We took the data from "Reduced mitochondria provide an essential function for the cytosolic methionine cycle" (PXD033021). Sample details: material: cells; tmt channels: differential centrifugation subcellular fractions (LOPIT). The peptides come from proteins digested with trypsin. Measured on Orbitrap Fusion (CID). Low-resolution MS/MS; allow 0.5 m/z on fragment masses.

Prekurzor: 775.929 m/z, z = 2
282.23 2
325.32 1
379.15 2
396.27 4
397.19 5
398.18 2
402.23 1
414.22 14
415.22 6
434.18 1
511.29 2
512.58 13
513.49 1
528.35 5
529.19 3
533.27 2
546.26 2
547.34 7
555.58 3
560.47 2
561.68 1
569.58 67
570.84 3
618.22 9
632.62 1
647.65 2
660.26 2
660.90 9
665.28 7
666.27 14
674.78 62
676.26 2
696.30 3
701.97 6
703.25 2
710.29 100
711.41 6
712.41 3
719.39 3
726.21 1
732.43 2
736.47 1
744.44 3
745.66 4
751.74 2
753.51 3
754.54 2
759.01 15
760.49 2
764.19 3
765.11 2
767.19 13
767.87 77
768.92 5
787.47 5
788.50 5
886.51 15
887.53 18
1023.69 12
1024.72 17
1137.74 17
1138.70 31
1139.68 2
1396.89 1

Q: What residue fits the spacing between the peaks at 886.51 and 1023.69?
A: Subtraction gives 137.18, which matches the residue mass of histidine (H) (137.06).

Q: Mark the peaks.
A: 414.22 y4+; 528.35 y5+ +N; 665.28 y6+ +H; 787.47 b6+; 886.51 b7+ +V; 1023.69 b8+ +H; 512.58 b8++; 1137.74 b9+ +N; 569.58 b9++; 618.22 b10++ +P; 710.29 b12++ +LA; 396.27 y4-H2O+; 397.19 y4-NH3+; 674.78 b11++ or b5+; 767.19 precursor-H2O++; 767.87 precursor-NH3++

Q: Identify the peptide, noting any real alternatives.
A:
* (+229.16)-ATGTNIVHNPLAN [99%]

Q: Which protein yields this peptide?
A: Atrazine chlorohydrolase (PAPYR_8867, A0ABQ8U9P2), residues 334 to 346.